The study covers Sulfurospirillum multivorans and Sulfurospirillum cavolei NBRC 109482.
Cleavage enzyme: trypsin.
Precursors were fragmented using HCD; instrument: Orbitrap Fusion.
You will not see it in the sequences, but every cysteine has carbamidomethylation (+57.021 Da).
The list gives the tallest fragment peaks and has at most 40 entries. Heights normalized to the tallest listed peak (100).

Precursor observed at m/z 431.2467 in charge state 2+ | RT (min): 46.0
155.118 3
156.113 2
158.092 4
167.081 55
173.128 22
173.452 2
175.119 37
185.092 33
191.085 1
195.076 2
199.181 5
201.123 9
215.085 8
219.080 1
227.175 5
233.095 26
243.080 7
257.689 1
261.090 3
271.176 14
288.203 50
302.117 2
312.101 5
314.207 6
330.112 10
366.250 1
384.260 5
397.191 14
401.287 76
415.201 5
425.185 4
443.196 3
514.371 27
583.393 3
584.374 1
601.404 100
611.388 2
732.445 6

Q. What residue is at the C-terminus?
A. Arginine, written R.

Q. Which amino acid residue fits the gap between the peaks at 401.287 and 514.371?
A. The spacing comes out at 113.084. That corresponds to leucine or isoleucine (L/I), residue mass 113.084.

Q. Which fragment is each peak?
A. 175.119 is y1 | 288.203 is y2 | 401.287 is y3 | 514.371 is y4 | 257.689 is y4 2+ | 601.404 is y5 | 732.445 is y6 | 261.090 is b2 | 158.092 is y1-NH3 | 271.176 is y2-NH3 | 384.260 is y3-NH3 | 583.393 is y5-H2O | 584.374 is y5-NH3 | 243.080 is b2-H2O | 330.112 is b3-H2O | 443.196 is b4-H2O | 233.095 is a2 | 173.128 is internal SL-CO | 191.085 is internal MS-CO | 199.181 is internal LI-CO | 201.123 is internal SL | 219.080 is internal MS | 227.175 is internal LI | 314.207 is internal SLI

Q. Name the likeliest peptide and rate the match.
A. EMSLILR
Posterior probability: 99%
Close rivals: none close

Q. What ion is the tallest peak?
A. The m/z 601.404 peak is y5, meaning the last 5 residues (SLILR), charge 1+.

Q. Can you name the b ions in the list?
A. b2.

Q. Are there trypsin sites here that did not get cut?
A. No missed cleavages.

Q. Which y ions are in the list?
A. y1, y2, y3, y4, y5 and y6.